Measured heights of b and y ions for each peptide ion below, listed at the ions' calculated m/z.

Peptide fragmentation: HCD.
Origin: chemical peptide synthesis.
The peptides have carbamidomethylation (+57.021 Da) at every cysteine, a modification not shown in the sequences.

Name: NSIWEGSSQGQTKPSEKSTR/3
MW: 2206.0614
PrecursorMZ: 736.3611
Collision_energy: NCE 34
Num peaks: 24
175.12 6 y1
202.08 37 b2
276.17 2 y2
315.17 43 b3
363.20 5 y3
402.71 2 y7^2+
491.29 7 y4
501.25 9 b4
609.83 7 y11^2+
630.29 4 b5
673.85 3 y12^2+
707.37 2 y6
717.37 14 y13^2+
760.89 12 y14^2+
789.40 82 y15^2+
804.42 57 y7
853.92 65 y16^2+
932.52 11 y8
946.96 100 y17^2+
1003.50 12 y18^2+
1033.56 10 y9
1047.02 3 y19^2+
1218.64 10 y11
1433.73 2 y13

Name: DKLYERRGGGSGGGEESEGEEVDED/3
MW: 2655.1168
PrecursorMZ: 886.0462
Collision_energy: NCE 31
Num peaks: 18
134.04 10 y1
244.13 3 b2
263.09 11 y2
357.21 2 b3
378.11 12 y3
477.18 4 y4
638.82 7 b12^2+
667.33 3 b13^2+
695.84 3 b14^2+
760.37 14 b15^2+
824.89 33 b16^2+
868.40 18 b17^2+
932.92 54 b18^2+
961.44 27 b19^2+
1025.96 53 b20^2+
1090.48 100 b21^2+
1140.01 29 b22^2+
1197.53 38 b23^2+

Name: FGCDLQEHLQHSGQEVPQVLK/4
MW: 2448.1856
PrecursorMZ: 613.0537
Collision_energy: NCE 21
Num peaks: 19
147.11 8 y1
205.10 26 b2
260.20 5 y2
292.69 4 y5^2+
365.13 6 b3
480.15 7 b4
542.80 26 y10^2+
546.58 9 b14^3+
584.38 34 y5
589.59 24 b15^3+
622.61 17 b16^3+
657.35 15 y17^3+
695.70 28 y18^3+
749.04 73 y19^3+
768.05 92 y20^3+
768.37 100 b20^3+
819.36 5 b14^2+
883.88 10 b15^2+
933.42 6 b16^2+

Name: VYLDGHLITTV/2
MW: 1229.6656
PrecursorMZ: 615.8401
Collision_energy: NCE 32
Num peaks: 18
110.07 8 imm. H
118.09 41 y1
219.13 91 y2
263.14 100 b2
320.18 15 y3
376.22 5 b3
399.71 6 b7^2+
491.25 5 b4
683.41 4 y6
685.33 54 b6
740.43 10 y7
798.41 78 b7
855.46 16 y8
911.50 43 b8
968.54 46 y9
1012.55 14 b9
1113.59 7 b10
1131.60 11 y10

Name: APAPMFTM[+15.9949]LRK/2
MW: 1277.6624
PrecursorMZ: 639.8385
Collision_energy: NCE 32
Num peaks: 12
147.11 10 y1
169.10 60 b2
240.13 23 b3
303.21 4 y2
520.28 100 y8^2+
555.79 16 y9^2+
604.32 16 y10^2+
664.38 11 y5
811.45 20 y6
942.49 12 y7
1039.54 48 y8
1110.58 24 y9

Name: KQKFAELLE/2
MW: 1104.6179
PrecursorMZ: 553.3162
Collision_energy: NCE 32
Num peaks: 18
148.06 45 y1
257.16 6 b2
261.14 58 y2
302.18 1 b5^2+
366.71 7 b6^2+
374.23 4 y3
385.26 7 b3
423.25 48 b7^2+
479.79 23 b8^2+
503.27 2 y4
532.32 5 b4
603.36 12 b5
721.38 1 y6
732.40 31 b6
845.49 100 b7
849.47 10 y7
958.57 18 b8
977.53 6 y8

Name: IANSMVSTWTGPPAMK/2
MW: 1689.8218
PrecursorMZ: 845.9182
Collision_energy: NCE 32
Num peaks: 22
147.11 7 y1
185.13 23 b2
278.15 8 y2
299.17 13 b3
349.19 2 y3
386.20 14 b4
446.24 12 y4
517.24 9 b5
543.30 72 y5
600.32 71 y6
616.31 4 b6
701.37 50 y7
703.34 1 b7
887.44 38 y8
988.49 46 y9
1075.52 100 y10
1148.54 1 b11
1174.59 65 y11
1305.63 19 y12
1392.67 13 y13
1506.71 7 y14
1577.75 2 y15

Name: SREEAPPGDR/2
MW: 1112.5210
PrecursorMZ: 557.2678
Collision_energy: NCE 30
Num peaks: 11
175.12 100 y1
244.14 8 b2
384.19 8 b7^2+
444.22 7 y4
502.23 35 b4
541.27 50 y5
573.26 36 b5
612.31 31 y6
741.35 9 y7
870.40 37 y8
939.42 95 b9